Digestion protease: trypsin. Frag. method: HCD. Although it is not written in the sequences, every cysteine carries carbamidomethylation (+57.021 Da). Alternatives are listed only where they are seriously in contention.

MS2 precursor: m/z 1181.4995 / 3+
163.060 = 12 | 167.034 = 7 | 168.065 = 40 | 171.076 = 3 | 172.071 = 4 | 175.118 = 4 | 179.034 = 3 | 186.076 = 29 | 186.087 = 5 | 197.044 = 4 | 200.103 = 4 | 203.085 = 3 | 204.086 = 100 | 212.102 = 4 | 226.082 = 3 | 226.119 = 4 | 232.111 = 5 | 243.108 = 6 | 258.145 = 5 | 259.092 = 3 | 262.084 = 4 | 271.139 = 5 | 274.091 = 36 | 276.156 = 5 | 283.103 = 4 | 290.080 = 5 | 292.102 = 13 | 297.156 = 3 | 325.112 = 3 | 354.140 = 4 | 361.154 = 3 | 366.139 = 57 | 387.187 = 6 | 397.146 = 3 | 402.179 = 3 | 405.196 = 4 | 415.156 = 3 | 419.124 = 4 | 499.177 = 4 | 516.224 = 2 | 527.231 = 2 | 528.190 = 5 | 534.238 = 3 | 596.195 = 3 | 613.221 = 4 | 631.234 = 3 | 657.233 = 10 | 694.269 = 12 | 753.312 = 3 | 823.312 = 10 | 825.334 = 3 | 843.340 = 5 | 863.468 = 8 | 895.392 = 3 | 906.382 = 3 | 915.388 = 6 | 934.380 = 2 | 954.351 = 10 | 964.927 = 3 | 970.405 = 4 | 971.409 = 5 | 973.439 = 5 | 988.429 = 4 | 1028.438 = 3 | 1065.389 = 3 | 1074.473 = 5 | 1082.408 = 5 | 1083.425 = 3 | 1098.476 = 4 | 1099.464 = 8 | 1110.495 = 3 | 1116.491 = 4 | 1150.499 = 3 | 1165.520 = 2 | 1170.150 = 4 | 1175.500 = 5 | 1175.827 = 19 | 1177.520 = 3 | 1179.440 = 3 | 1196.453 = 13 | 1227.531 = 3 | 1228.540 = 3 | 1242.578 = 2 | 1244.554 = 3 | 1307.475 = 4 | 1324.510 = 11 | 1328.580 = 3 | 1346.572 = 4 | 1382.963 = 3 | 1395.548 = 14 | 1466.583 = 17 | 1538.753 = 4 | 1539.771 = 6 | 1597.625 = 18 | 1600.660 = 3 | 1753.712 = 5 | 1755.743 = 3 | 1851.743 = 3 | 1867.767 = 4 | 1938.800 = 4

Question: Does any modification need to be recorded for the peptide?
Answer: None.

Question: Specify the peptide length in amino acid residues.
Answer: It contains 32 residues.

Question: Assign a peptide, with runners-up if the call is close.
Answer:
#1 QGNDTDKTQGAQTCVANGVMAAQNQMECEEEK - secure, 99%

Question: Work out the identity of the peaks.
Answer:
  1175.827 precursor-NH3+++
  1597.625 y13+
  1466.583 y12+
  1395.548 y11+
  1196.453 y9+
  694.269 y5+
  1324.510 y10+
  954.351 y7+
  823.312 y6+
  915.388 b18-NH3++
  387.187 y3-H2O+
  243.108 ANG internal
  186.087 b2+
  1082.408 y8+
  1175.500 precursor-H2O+++
  973.439 b19++
  276.156 y2+
  1753.712 y15+
  971.409 b9-NH3+
  271.139 NGV internal
  843.340 b8-NH3+
  1074.473 b21++
  258.145 y2-H2O+
  405.196 y3+
  1307.475 y10-NH3+
  1116.491 b11+
  1938.800 y17+
  613.221 b6-H2O+
  419.124 ECE internal
  1867.767 y16+
  988.429 b9+
  283.103 b3-NH3+
  1098.476 b11-H2O+
  499.177 b5-NH3+
  964.927 b19-NH3++
  631.234 b6+
  397.146 b4-H2O+
  1228.540 b12-NH3+ 13C
  1227.531 b12-NH3+
  1244.554 b12+
  534.238 y4+
  753.312 b14++
  415.156 b4+
  1328.580 b13-NH3+
  402.179 NGVM internal
  895.392 b17++
  361.154 TCV internal
  1065.389 y8-NH3+
  516.224 y4-H2O+
  1165.520 b23-NH3++
  934.380 y16++

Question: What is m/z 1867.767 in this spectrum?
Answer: Peak m/z 1867.767 -> y16+: the last 16 residues (NGVMAAQNQMECEEEK), charge 1+.

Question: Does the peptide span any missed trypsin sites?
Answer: Cleavage did not occur after K7; the total is 1.

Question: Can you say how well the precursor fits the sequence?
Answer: The theoretical value, m/z 1181.5011, yields a relative error of -1.3 ppm.

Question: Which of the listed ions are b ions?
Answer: b2, b4, b6, b9, b11, b12, b14, b17, b19 and b21.